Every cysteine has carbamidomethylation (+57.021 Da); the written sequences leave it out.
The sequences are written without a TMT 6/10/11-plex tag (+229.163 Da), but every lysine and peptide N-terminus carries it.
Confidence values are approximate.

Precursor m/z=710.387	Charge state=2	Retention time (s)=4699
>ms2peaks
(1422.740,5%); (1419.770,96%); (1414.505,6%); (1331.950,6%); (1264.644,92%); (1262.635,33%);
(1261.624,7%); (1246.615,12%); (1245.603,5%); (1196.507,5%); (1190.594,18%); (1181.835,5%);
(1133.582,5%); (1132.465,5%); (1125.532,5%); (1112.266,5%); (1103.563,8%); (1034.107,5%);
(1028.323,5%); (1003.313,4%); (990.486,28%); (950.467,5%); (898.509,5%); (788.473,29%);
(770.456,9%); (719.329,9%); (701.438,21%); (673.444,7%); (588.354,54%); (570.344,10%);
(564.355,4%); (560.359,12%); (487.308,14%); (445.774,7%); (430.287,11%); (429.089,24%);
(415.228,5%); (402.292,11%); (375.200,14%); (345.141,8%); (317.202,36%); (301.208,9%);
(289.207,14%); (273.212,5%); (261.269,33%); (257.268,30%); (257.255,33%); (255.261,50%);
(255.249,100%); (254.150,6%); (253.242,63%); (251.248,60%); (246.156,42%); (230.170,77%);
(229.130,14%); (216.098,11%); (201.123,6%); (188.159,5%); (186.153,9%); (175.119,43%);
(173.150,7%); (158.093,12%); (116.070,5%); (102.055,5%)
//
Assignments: {"175.12": "y1 +R", "246.16": "y2 +A", "375.20": "y3 +E", "719.33": "y6 +SQE", "990.49": "y9 +GTI", "1103.56": "y10 +L", "317.20": "b1 +S", "430.29": "b2 +L", "487.31": "b3 +G", "588.35": "b4 +T", "701.44": "b5 +I", "788.47": "b6 +S", "158.09": "y1-NH3", "229.13": "y2-NH3", "570.34": "b4-H2O", "770.46": "b6-H2O", "289.21": "a1", "402.29": "a2", "560.36": "a4", "673.44": "a5", "1419.77": "parent", "345.14": "int(SQE)", "102.06": "imm E", "230.17": "whole tag"}
First choice: SLGTISQEEAR - 0.99
Monoisotopic mass: 1418.7568 Da; Matched intensity: 45%; Bond coverage: 9 of 10; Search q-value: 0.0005; Species: Cyprinodon variegatus; Order not shown by the fragments: Q7-E8

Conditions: Sample from Cyprinodon variegatus. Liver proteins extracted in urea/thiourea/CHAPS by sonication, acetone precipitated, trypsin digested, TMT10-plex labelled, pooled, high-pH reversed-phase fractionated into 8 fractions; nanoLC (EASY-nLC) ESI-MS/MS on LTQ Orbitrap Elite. The sample: run type: fraction series; material: liver; sex: male; TMT mix: 5 ethinyl estradiol 100 ng/L pools and 5 solvent control (DMSO) pools; time: 7 days exposure. The digesting enzyme was trypsin. The mass spectrometer was LTQ Orbitrap Elite.